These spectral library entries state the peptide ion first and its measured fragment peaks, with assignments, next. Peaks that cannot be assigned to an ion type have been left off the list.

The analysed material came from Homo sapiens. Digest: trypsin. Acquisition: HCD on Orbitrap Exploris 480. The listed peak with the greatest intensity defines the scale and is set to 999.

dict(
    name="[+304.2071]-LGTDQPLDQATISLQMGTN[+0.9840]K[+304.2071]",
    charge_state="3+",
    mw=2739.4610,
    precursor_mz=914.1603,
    ions=[(305.214, 244, "intact tag"), (326.171, 199, "int. PLD"), (390.303, 37, "a1"), (418.297, 166, "b1"), (451.319, 753, "y1"), (454.229, 165, "int. DQPL"), (475.319, 39, "b2"), (525.266, 37, "int. PLDQA"), (548.372, 48, "a3"), (566.346, 162, "y2"), (576.366, 58, "b3"), (667.392, 121, "y3"), (691.393, 183, "b4"), (724.415, 392, "y4"), (791.457, 55, "a5"), (819.451, 999, "b5"), (837.443, 36, "y5-H2O"), (855.454, 275, "y5"), (966.490, 93, "y6-NH3"), (983.511, 89, "y6"), (1029.587, 161, "b7"), (1096.593, 35, "y7"), (1097.600, 38, "y7 13C"), (1144.613, 230, "b8"), (1183.632, 89, "y8"), (1272.679, 47, "b9"), (1273.674, 57, "b9 13C"), (1343.716, 46, "b10"), (1344.709, 60, "b10 13C")]
)
Estimated confidence: high, 99%

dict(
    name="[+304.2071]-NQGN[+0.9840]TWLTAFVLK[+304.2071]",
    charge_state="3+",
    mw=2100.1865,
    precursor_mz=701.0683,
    ions=[(120.081, 450, "F immonium"), (145.097, 33, "int. TA-CO"), (155.081, 34, "int. TA-H2O"), (159.091, 816, "W immonium"), (173.092, 94, "int. TA"), (191.118, 30, "int. AF-CO"), (197.128, 130, "int. LT-H2O"), (213.159, 27, "int. VL"), (215.138, 27, "int. LT"), (219.112, 29, "int. AF"), (272.175, 43, "int. WL-CO"), (288.133, 28, "int. TW"), (300.169, 29, "int. WL"), (305.214, 144, "intact tag"), (383.207, 148, "int. TWL-H2O"), (401.218, 42, "int. TWL"), (419.257, 77, "b1"), (451.319, 811, "y1"), (546.391, 28, "y2-H2O"), (547.315, 73, "b2"), (564.402, 784, "y2"), (604.337, 88, "b3"), (663.471, 294, "y3"), (719.362, 206, "b4"), (792.417, 45, "a5"), (802.399, 192, "b5-H2O"), (810.538, 187, "y4"), (820.410, 999, "b5"), (881.573, 113, "y5"), (978.499, 59, "a6"), (982.620, 46, "y6"), (988.473, 60, "b6-H2O"), (1006.490, 368, "b6"), (1119.572, 69, "b7"), (1202.615, 42, "b8-H2O"), (1220.622, 38, "b8"), (1291.658, 69, "b9")]
)
Estimated confidence: high, 99%

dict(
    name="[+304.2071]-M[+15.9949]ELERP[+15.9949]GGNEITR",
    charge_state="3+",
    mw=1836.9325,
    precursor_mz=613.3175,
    ions=[(112.087, 30, "R-NH3 immonium"), (158.092, 34, "y1-NH3"), (175.119, 222, "y1"), (259.139, 33, "y2-NH3"), (276.166, 26, "y2"), (305.214, 44, "intact tag"), (389.250, 48, "y3"), (430.216, 40, "y8 2+"), (499.754, 21, "y9-NH3 2+"), (508.266, 63, "y9 2+"), (517.293, 40, "b2-CH4SO"), (581.293, 47, "b2"), (591.984, 999, "parent-CH4SO 3+"), (629.329, 78, "y11 2+"), (630.376, 29, "b3-CH4SO"), (660.830, 14, "b9 2+"), (684.844, 23, "y12-H2O 2+"), (689.356, 14, "y6"), (725.349, 36, "b10 2+"), (746.376, 36, "y7"), (759.422, 29, "b4-CH4SO"), (772.891, 30, "b11-H2O 2+"), (841.411, 37, "y8-H2O"), (859.424, 255, "y8"), (998.506, 32, "y9-NH3"), (1127.538, 26, "y10-NH3"), (1369.666, 16, "y12-NH3")]
)
Estimated confidence: fairly high, 90%

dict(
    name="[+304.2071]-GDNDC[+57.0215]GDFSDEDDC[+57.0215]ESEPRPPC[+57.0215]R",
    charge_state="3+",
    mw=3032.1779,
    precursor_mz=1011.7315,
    ions=[(120.081, 288, "F immonium"), (158.092, 74, "y1-NH3"), (175.118, 489, "y1"), (254.161, 100, "int. PR"), (305.214, 227, "intact tag"), (333.086, 72, "int. DC[+57.0215]G"), (362.235, 194, "b1"), (391.708, 912, "y6 2+"), (477.262, 243, "b2"), (499.746, 176, "y8 2+"), (512.228, 118, "y4-NH3"), (529.254, 717, "y4"), (644.281, 999, "y10 2+"), (692.789, 128, "y11-H2O 2+"), (701.796, 563, "y11 2+"), (706.329, 338, "b4"), (750.301, 103, "y12-H2O 2+"), (759.308, 102, "y12 2+"), (765.382, 625, "y6-NH3"), (782.406, 538, "y6"), (823.829, 569, "y13 2+"), (866.360, 108, "b5"), (998.394, 492, "y16 2+"), (1006.059, 134, "parent-NH3 3+"), (1038.409, 319, "b7"), (1164.433, 302, "y19 2+"), (1278.968, 156, "y21 2+"), (1287.559, 180, "y10"), (1387.539, 192, "b10")]
)
Estimated confidence: high, 99%

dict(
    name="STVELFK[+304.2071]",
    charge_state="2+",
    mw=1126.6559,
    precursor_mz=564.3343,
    ions=[(120.080, 197, "F immonium"), (161.092, 121, "a2"), (171.076, 239, "b2-H2O"), (173.128, 81, "int. TV-CO"), (183.112, 26, "int. TV-H2O"), (189.086, 261, "b2"), (201.123, 179, "int. TV"), (215.138, 114, "int. EL-CO"), (225.123, 64, "int. EL-H2O"), (229.118, 352, "int. VE"), (233.164, 34, "int. LF-CO"), (243.133, 68, "int. EL"), (261.159, 13, "int. LF"), (270.144, 546, "b3-H2O"), (288.155, 98, "b3"), (305.214, 116, "intact tag"), (312.155, 29, "int. TVE-H2O"), (330.165, 40, "int. TVE"), (342.202, 47, "int. VEL"), (389.202, 52, "a4"), (399.186, 70, "b4-H2O"), (417.197, 139, "b4"), (434.291, 11, "y1-NH3"), (451.319, 889, "y1"), (502.286, 16, "a5"), (512.270, 15, "b5-H2O"), (530.277, 11, "b5"), (580.377, 11, "y2-H2O"), (598.387, 999, "y2"), (711.471, 404, "y3"), (822.503, 75, "y4-H2O"), (840.513, 215, "y4"), (939.580, 30, "y5")]
)
Estimated confidence: fairly high, 95%

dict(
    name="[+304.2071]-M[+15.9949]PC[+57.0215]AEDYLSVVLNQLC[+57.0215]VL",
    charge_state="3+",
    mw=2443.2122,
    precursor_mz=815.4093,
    ions=[(136.075, 999, "Y immonium"), (159.112, 30, "int. SV-CO"), (187.107, 41, "int. SV"), (201.087, 49, "int. AE"), (201.123, 35, "int. LS"), (213.159, 39, "y2-H2O"), (228.134, 56, "int. LN"), (231.170, 125, "y2"), (232.111, 198, "int. C[+57.0215]V-CO"), (243.108, 216, "int. NQ"), (245.076, 40, "int. ED"), (251.102, 91, "int. DY-CO"), (258.090, 33, "int. PC[+57.0215]"), (260.106, 112, "int. C[+57.0215]V"), (274.121, 70, "int. LC[+57.0215]"), (279.097, 47, "int. DY"), (286.175, 49, "int. SVV"), (305.214, 38, "intact tag"), (316.113, 78, "int. AED"), (327.202, 37, "int. VLN"), (356.192, 222, "int. LNQ"), (373.190, 40, "y3-H2O"), (391.201, 24, "y3"), (399.259, 33, "int. LSVV"), (402.180, 30, "int. QLC[+57.0215]"), (424.255, 27, "a1"), (452.249, 980, "b1"), (455.260, 58, "int. VLNQ"), (458.169, 53, "int. PC[+57.0215]AE"), (469.275, 48, "int. LNQL"), (516.222, 28, "int. NQLC[+57.0215]"), (573.196, 314, "int. PC[+57.0215]AED"), (645.335, 27, "b3-CH4SO"), (709.331, 215, "b3"), (716.369, 25, "b4-CH4SO"), (736.259, 33, "int. PC[+57.0215]AEDY"), (752.373, 25, "a4"), (780.368, 210, "b4"), (845.412, 42, "b5-CH4SO"), (909.410, 176, "b5"), (960.439, 182, "b6-CH4SO"), (1024.437, 814, "b6"), (1123.503, 73, "b7-CH4SO"), (1159.503, 24, "a7"), (1187.501, 257, "b7"), (1236.586, 32, "b8-CH4SO"), (1300.584, 59, "b8"), (1369.606, 145, "b9-H2O"), (1387.620, 35, "b9"), (1468.674, 38, "b10-H2O"), (1585.756, 27, "b11")]
)
Estimated confidence: high, 99%